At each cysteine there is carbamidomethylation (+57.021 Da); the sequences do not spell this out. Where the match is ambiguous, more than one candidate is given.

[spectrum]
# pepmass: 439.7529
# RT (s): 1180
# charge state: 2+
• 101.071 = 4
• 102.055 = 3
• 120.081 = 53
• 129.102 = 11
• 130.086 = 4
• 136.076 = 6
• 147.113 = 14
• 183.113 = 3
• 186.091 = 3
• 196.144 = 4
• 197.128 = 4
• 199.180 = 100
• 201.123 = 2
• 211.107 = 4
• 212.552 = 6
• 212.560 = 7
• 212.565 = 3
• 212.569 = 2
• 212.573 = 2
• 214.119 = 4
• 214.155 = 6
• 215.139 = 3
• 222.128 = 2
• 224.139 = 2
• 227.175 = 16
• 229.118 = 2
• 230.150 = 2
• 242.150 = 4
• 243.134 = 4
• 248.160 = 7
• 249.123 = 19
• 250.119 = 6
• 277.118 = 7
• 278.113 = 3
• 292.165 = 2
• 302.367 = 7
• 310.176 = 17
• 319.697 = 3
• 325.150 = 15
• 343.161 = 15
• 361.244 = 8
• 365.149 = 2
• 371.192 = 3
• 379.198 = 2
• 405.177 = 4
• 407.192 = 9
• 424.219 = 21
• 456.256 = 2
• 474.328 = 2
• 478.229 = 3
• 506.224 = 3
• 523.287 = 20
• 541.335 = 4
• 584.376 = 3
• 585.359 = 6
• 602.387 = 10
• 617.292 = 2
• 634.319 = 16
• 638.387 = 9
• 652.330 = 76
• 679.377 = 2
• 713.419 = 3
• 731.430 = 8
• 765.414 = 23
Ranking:
- FEQILTK (near certain)
Chemical formula: C41H67N9O12
Calculated mass: 877.4909 Da
Precursor mass error: +0.4 ppm
Matched intensity: 28%
Cleavages seen: 6 of 6
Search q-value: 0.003
Source protein: Type 4 apparatus protein DotY (dotY, Q5ZYR7)
Residues: 33-39
Organism: Legionella pneumophila
Measured neutral mass: 877.491 Da
Assignments: y1 (147.113); y2 (248.160); y3 (361.244); y4 (474.328); y5 (602.387); y6 (731.430); b2 (277.118); b3 (405.177); y1-18 (129.102); y1-17 (130.086); y2-18 (230.150); y5-18 (584.376); y5-17 (585.359); y6-18 (713.419); a2 (249.123); int EQI (371.192); imm Q (101.071); imm E (102.055); imm F (120.081)

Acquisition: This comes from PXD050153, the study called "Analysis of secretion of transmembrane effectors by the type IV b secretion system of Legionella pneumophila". The sample material stems from Legionella pneumophila. The peptides result from digestion with trypsin. The instrument in this experiment was Q Exactive; ions were fragmented by HCD.